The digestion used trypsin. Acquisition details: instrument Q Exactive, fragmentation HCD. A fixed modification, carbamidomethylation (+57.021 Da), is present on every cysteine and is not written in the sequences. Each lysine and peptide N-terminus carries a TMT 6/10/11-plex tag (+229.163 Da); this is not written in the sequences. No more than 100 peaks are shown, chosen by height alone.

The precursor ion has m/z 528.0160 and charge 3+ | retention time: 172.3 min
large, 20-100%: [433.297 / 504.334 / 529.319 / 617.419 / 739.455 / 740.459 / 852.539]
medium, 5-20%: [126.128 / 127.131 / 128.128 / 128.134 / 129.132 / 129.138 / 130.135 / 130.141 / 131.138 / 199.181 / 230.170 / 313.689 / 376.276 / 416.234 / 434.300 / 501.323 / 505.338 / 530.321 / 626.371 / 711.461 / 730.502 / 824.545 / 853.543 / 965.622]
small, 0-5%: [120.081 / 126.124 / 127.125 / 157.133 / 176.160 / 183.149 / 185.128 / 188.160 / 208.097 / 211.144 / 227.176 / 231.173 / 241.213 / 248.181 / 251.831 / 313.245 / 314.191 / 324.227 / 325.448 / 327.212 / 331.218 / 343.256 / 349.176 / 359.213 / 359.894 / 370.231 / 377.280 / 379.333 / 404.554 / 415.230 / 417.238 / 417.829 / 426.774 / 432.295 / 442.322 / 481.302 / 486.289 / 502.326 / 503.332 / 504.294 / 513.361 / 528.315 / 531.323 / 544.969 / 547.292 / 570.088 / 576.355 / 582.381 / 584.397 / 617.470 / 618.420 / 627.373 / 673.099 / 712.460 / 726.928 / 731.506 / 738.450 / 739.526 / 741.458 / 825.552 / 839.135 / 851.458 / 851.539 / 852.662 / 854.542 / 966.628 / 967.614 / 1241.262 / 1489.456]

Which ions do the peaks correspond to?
[(376.28, "y1 +K"), (433.30, "y2 +G"), (504.33, "y3 +A"), (617.42, "y4 +L"), (730.50, "y5 +I"), (359.21, "b1 +E"), (416.23, "b2 +G"), (626.37, "b4 +IP"), (739.46, "b5 +L"), (852.54, "b6 +I"), (965.62, "b7 +I"), (331.22, "a1"), (501.32, "a3"), (711.46, "a5"), (824.55, "a6"), (157.13, "int. LA-CO"), (183.15, "int. IP-CO"), (185.13, "int. LA"), (199.18, "int. LI-CO"), (211.14, "int. IP"), (227.18, "int. LI"), (324.23, "int. IPL"), (230.17, "tag ion"), (126.12, "reporter ion"), (126.13, "reporter ion"), (127.13, "reporter ion"), (127.13, "reporter ion"), (128.13, "reporter ion"), (128.13, "reporter ion"), (129.13, "reporter ion"), (129.14, "reporter ion"), (130.14, "reporter ion"), (130.14, "reporter ion"), (131.14, "reporter ion"), (231.17, "tag ion iso1"), (377.28, "y1 iso1"), (417.24, "b2 iso1"), (434.30, "y2 iso1"), (502.33, "a3 iso1"), (505.34, "y3 iso1"), (618.42, "y4 iso1"), (627.37, "b4 iso1"), (712.46, "a5 iso1"), (731.51, "y5 iso1"), (740.46, "b5 iso1"), (741.46, "b5 iso2"), (825.55, "a6 iso1"), (853.54, "b6 iso1"), (854.54, "b6 iso2"), (966.63, "b7 iso1")]

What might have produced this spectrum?
EGIPLIILAGK
Confidence: secure, 99%
Other possibilities: nothing close

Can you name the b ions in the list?
b1, b2, b4, b5, b6 and b7.

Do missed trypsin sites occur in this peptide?
Missed cleavages: none.